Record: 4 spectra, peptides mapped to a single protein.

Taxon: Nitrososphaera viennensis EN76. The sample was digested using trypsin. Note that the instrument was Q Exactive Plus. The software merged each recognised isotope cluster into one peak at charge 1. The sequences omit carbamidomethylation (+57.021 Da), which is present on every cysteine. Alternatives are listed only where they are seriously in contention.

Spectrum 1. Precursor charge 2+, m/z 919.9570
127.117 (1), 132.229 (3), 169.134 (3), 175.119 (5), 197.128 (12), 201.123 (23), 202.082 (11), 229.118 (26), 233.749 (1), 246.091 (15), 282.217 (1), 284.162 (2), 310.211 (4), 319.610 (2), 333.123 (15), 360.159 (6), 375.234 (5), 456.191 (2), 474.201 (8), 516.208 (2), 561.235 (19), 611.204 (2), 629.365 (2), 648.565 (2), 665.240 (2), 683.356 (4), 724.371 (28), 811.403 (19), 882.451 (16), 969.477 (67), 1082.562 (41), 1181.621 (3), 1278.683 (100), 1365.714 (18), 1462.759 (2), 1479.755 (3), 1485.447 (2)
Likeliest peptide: DIMNSPVISASPHDTVR
Match confidence: very high
Marked peaks:
m/z 169.134: int. PV-CO
m/z 175.119: y(1)
m/z 197.128: int. PV
m/z 201.123: a(2)
m/z 202.082: int. NS
m/z 229.118: b(2)
m/z 246.091: int. MN
m/z 284.162: int. SPV
m/z 310.211: int. PVI
m/z 333.123: int. MNS
m/z 360.159: b(3)
m/z 375.234: y(3)
m/z 456.191: b(4)-H2O
m/z 474.201: b(4)
m/z 561.235: b(5)
m/z 683.356: y(13)^2+
m/z 724.371: y(6)
m/z 811.403: y(7)
m/z 882.451: y(8)
m/z 969.477: y(9)
m/z 1082.562: y(10)
m/z 1181.621: y(11)
m/z 1278.683: y(12)
m/z 1365.714: y(13)
m/z 1479.755: y(14)

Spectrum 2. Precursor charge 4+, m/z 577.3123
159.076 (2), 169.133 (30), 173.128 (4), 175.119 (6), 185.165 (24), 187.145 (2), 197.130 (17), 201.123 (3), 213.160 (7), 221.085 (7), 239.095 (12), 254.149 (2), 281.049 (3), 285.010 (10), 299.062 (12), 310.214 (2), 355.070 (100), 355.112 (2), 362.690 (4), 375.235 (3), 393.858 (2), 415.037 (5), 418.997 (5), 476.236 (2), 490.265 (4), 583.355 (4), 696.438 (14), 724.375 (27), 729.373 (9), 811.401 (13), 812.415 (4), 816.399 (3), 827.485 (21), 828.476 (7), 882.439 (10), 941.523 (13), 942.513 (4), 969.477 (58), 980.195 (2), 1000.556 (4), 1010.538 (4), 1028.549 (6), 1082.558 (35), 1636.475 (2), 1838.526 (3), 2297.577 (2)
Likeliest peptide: VIVRDIMNSPVISASPHDTVR
Match confidence: very high
Marked peaks:
m/z 159.076: int. SA
m/z 169.133: int. PV-CO
m/z 173.128: int. IS-CO
m/z 175.119: y(1)
m/z 185.165: a(2)
m/z 197.130: int. PV
m/z 201.123: int. IS
m/z 213.160: b(2)
m/z 310.214: int. PVI
m/z 362.690: y(6)^2+
m/z 375.235: y(3)
m/z 476.236: y(9)-H2O^2+
m/z 490.265: y(4)
m/z 583.355: b(5)
m/z 696.438: b(6)
m/z 724.375: y(6)
m/z 811.401: y(7)
m/z 827.485: b(7)
m/z 882.439: y(8)
m/z 941.523: b(8)
m/z 969.477: y(9)
m/z 1000.556: a(9)
m/z 1010.538: b(9)-H2O
m/z 1028.549: b(9)
m/z 1082.558: y(10)

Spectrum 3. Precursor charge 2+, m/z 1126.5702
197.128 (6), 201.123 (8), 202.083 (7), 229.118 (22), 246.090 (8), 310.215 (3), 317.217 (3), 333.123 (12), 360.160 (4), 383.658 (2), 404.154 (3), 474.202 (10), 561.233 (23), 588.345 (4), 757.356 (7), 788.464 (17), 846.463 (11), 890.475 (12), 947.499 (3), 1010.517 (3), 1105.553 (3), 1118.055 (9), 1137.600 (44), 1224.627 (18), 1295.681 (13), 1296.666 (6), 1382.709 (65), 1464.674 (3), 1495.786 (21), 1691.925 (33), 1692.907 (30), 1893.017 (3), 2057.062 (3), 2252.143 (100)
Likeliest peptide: DIMNSPVISASPHDTVRDVAK
Match confidence: very high
Marked peaks:
m/z 197.128: int. PV
m/z 201.123: a(2)
m/z 202.083: int. NS
m/z 229.118: b(2)
m/z 246.090: int. MN
m/z 310.215: int. PVI
m/z 317.217: y(3)
m/z 333.123: int. MNS
m/z 360.160: b(3)
m/z 474.202: b(4)
m/z 561.233: b(5)
m/z 588.345: y(5)
m/z 757.356: b(7)
m/z 788.464: y(7)
m/z 846.463: y(16)^2+
m/z 1010.517: b(10)-H2O
m/z 1118.055: p-NH3^2+
m/z 1137.600: y(10)
m/z 1224.627: y(11)
m/z 1295.681: y(12)
m/z 1382.709: y(13)
m/z 1464.674: b(14)
m/z 1495.786: y(14)
m/z 1691.925: y(16)
m/z 1893.017: y(18)
m/z 2252.143: p

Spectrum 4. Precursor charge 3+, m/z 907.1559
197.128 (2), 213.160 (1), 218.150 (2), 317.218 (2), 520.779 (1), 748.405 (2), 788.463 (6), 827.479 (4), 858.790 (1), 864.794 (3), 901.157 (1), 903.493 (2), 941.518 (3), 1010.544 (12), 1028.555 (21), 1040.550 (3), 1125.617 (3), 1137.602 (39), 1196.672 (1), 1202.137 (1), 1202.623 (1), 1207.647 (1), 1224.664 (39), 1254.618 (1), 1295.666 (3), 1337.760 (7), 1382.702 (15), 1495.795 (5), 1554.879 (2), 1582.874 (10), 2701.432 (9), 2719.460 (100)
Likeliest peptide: VIVRDIMNSPVISASPHDTVRDVAK
Match confidence: very high
Marked peaks:
m/z 197.128: int. PV
m/z 213.160: b(2)
m/z 218.150: y(2)
m/z 317.218: y(3)
m/z 520.779: y(9)^2+
m/z 788.463: y(7)
m/z 827.479: b(7)
m/z 901.157: p-H2O^3+
m/z 903.493: y(8)
m/z 941.518: b(8)
m/z 1010.544: b(9)-H2O
m/z 1028.555: b(9)
m/z 1040.550: y(9)
m/z 1125.617: b(10)
m/z 1137.602: y(10)
m/z 1202.137: b(22)^2+
m/z 1207.647: b(11)-NH3
m/z 1224.664: b(11)
m/z 1295.666: y(12)
m/z 1337.760: b(12)
m/z 1382.702: y(13)
m/z 1495.795: y(14)
m/z 1582.874: b(15)
m/z 2719.460: p

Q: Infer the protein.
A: Putative signal-transduction protein (NVIE_022870, A0A060HTX1).

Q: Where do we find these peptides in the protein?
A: VIVRDIMNSPVISASPHDTVR (20-40), VIVRDIMNSPVISASPHDTVRDVAK (20-44), DIMNSPVISASPHDTVR (24-40), DIMNSPVISASPHDTVRDVAK (24-44).

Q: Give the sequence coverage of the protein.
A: Sequence coverage: 25/201 residues, 12%.